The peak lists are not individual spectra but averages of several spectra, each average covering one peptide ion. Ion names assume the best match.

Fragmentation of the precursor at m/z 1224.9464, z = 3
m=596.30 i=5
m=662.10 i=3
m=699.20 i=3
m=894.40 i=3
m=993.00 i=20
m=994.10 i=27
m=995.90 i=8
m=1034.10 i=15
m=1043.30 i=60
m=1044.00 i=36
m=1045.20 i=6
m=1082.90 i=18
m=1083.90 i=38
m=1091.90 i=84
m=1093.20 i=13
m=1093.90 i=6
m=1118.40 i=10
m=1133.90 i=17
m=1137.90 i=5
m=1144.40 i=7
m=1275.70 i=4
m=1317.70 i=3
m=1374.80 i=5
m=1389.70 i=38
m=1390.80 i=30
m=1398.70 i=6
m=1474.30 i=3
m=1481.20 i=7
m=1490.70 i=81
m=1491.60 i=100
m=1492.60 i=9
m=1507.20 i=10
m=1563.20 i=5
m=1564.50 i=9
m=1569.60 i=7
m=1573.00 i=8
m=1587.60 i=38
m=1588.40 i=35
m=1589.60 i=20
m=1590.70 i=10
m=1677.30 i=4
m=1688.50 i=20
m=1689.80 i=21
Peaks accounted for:
662.10,y5
1389.70,y12
1490.70,y13 +T
993.00,y18²⁺
1043.30,y19²⁺ +T
1093.20,y20²⁺ +V
699.20,b7
1587.60,b16
1688.50,b17 +T
1091.90,b22²⁺
894.40,b9-NH3
1569.60,b16-H2O
1082.90,b22-H2O²⁺
1133.90,b23-H2O²⁺ or b23-NH3²⁺
1390.80,y12+i
1588.40,b16+i
Proposed sequence: AM(+15.99)PNTPALVNAGM(+15.99)TSVTPNALVTPEDTADVLNIFR (0.60)

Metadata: The analysed material came from Escherichia coli. The method of fragmentation was CID. MS2 resolution: low (0.5 m/z tolerance).